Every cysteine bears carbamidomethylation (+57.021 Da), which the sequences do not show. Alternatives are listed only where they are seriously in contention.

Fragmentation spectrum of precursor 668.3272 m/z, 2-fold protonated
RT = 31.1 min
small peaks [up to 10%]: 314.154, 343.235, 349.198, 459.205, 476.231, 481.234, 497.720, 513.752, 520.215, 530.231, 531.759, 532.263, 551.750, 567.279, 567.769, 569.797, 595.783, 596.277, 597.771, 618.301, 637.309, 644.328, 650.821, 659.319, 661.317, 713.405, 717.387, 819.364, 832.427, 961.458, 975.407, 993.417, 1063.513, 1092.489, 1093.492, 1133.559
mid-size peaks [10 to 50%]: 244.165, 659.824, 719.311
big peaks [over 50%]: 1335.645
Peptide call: TTATEDKMDVPK
P(correct): 99%
Could also be: -
PTMs: none
Molecular formula: C55H94N14O22S
Calculated monoisotopic mass: 1334.6388 Da
Mass error: +0.8 ppm
Share of listed intensity explained: 69%
Bonds covered: 7 of 11
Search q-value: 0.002
From protein: Acetyl-coenzyme A carboxylase carboxyl transferase subunit beta (accD, A5FJY2)
Residues: 12-23
Fragment assignments: 1335.65 [precursor] | 244.17 [y2] | 659.82 [precursor-NH3++] | 1093.49 [b10 13C] | 1092.49 [b10] | 567.28 [y10++] | 832.43 [y7] | 1133.56 [y10] | 659.32 [precursor-H2O++] | 993.42 [b9] | 343.24 [y3] | 961.46 [y8] | 532.26 [y9++ 13C] | 481.23 [y8++] | 531.76 [y9++] | 717.39 [y6] | 975.41 [b9-H2O]

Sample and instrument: Sample from Flavobacterium johnsoniae. The sample: medium: CYE medium. Cleavage enzyme: trypsin. MS/MS acquired on timsTOF Pro.